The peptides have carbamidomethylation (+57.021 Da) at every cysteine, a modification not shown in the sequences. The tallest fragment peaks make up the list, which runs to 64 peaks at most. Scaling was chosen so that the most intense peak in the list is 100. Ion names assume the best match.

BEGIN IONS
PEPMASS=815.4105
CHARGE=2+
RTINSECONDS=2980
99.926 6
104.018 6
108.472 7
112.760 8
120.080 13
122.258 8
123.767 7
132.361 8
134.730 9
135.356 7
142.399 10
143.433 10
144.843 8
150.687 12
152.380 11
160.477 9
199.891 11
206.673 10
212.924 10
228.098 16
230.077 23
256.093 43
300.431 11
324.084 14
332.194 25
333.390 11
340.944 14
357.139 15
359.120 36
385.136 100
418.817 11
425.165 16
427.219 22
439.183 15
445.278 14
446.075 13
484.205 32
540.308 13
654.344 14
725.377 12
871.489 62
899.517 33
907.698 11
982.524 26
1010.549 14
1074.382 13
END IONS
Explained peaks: 120.080 imm(F), 228.098 a2, 256.093 b2, 332.194 y3, 357.139 a3, 385.136 b3, 427.219 internal PTDL, 445.278 y4, 484.205 b4, 540.308 internal PTDLI, 654.344 internal PTDLIN, 871.489 y8, 982.524 y9-NH3
Best match: (+26)-DNEVFQPTDLINAK
Match confidence: tentative, 40%
Not ruled out: something unlisted (tentative, 60%)

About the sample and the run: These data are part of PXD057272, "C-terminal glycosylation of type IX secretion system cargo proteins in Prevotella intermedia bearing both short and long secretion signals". The sample was obtained from Prevotella intermedia ATCC 25611 = DSM 20706. Sample details: strain: ATCC 25611; medium: brain-heart infusion and tryptic soy broth with hemin, vitamin K and cysteine; time: 24 h growth. Proteins were subjected to digestion with trypsin. For these measurements the instrument was Orbitrap Fusion Lumos.